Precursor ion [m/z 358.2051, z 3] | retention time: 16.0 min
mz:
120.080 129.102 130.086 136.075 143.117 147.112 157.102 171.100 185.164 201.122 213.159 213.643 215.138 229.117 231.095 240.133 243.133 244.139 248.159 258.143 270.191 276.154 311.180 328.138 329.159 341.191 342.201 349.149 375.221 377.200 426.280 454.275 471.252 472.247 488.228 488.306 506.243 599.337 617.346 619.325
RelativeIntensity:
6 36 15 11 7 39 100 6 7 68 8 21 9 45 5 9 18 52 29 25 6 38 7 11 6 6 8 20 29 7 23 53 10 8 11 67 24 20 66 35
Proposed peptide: RSPILEETK
Estimated probability: 0.99
Mods: none
Precursor error: +1.0 ppm
Bond coverage: 7 of 8
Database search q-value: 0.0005
Marked peaks: y1-H2O 129.102; y1-NH3 130.086; y1 147.112; b3^2 171.100; b2 244.139; y2 248.159; b3 341.191; y3 377.200; a4 426.280; b4 454.275; y4-H2O 488.228; y4 506.243; y5 619.325

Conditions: Material from Caenorhabditis elegans was analysed. Recorded for this sample: material: embryos; treatment: heat stress (26 °C); extract: GFP-Trap immunoprecipitation. The digestion used trypsin. Which instrument and fragmentation? Orbitrap Exploris 480 and HCD.